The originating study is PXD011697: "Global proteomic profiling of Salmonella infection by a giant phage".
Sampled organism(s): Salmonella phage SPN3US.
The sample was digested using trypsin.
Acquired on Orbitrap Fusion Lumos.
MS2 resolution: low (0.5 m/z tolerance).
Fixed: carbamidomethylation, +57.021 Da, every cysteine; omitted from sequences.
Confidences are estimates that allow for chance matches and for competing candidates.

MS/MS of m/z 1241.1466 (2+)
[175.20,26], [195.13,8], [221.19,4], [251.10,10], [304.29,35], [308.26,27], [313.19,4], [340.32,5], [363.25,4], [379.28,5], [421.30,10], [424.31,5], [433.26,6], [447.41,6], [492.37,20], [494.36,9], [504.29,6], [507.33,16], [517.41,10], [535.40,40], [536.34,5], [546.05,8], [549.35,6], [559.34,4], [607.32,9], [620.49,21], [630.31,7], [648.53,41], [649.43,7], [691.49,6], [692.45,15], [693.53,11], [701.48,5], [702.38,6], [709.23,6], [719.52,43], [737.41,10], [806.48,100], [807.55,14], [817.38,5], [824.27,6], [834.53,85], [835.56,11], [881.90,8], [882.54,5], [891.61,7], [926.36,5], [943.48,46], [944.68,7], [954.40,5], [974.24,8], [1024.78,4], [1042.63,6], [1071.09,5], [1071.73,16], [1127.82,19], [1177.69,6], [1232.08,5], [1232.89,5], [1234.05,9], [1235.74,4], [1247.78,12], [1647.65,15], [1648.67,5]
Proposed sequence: KVIGHLAN(deam)GNLEYKHPYLEER - secure, 99%
Mods: deamidation on N8
Matched intensity: 72%
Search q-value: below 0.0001
Precursor neutral mass: 2480.279 Da
Labelled peaks: y1+ at 175.20, y2+ at 304.29, y3+ at 433.26, y6+ at 806.48, y7+ at 943.48, y8+ at 1071.73, y14++ at 881.90, y16++ at 974.24, y17++ at 1042.63, y18++ at 1071.09, y19++ at 1127.82, b5+ at 535.40, b6+ at 648.53, b7+ at 719.52, b8+ at 834.53, b9+ at 891.61, b12+ at 1247.78, y5-NH3+ at 692.45, b5-H2O+ at 517.41, b7-H2O+ at 701.48, b7-NH3+ at 702.38, b8-NH3+ at 817.38, b10-H2O++ at 494.36, a3+ at 313.19, a5+ at 507.33, a6+ at 620.49, b5+ 13C at 536.34, b6+ 13C at 649.43, y6+ 13C at 807.55, b8+ 13C at 835.56, y7+ 13C at 944.68